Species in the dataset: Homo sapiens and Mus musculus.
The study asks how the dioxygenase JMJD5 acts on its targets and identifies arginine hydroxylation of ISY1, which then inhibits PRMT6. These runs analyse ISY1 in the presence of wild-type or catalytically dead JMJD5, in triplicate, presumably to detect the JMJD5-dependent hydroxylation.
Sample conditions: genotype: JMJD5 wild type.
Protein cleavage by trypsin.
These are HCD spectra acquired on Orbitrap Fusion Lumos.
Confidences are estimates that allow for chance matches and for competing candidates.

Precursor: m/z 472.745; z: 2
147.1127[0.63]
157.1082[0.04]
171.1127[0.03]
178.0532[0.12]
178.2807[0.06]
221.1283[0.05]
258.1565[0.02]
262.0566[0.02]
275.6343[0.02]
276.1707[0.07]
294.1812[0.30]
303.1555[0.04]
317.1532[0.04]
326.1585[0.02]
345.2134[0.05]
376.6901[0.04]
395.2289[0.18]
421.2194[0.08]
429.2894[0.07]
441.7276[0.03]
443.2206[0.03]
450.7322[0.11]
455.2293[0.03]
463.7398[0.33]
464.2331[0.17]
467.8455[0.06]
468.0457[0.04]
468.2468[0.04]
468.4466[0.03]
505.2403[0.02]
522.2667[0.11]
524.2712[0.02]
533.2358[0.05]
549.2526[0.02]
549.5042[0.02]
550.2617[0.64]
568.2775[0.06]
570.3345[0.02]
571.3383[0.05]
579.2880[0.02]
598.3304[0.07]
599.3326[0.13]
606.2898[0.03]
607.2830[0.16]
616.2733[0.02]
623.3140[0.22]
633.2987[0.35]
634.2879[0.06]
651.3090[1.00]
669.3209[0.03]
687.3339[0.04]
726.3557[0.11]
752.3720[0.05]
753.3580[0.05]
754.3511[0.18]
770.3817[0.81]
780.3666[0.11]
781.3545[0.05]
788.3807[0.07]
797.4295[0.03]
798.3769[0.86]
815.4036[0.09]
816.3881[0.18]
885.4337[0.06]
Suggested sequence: RTYETFK
Match confidence: 0.99
Mods: none; Calculated mass: 943.4763 Da; Explained intensity: 74%; Cleavages seen: 6 of 6; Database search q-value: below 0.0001; Precursor neutral mass: 943.475 Da
Peak labels: b5 (651.3090) | b6 (798.3769) | a6 (770.3817) | b4 (550.2617) | y1 (147.1127) | b5-H2O (633.2987) | prec-H2O(2+) (463.7398) | y2 (294.1812) | a5 (623.3140) | y3 (395.2289) | prec-NH3(2+) (464.2331) | b6-H2O (780.3666) | a4 (522.2667) | b3 (421.2194) | y6 (788.3807) | y2-H2O (276.1707) | b5-NH3 (634.2879) | b4-NH3 (533.2358) | b6-NH3 (781.3545) | y5 (687.3339) | b5-H2O(2+) (317.1532) | y5-H2O (669.3209) | y4 (524.2712) | b5(2+) (326.1585) | b2 (258.1565) | b4(2+) (275.6343)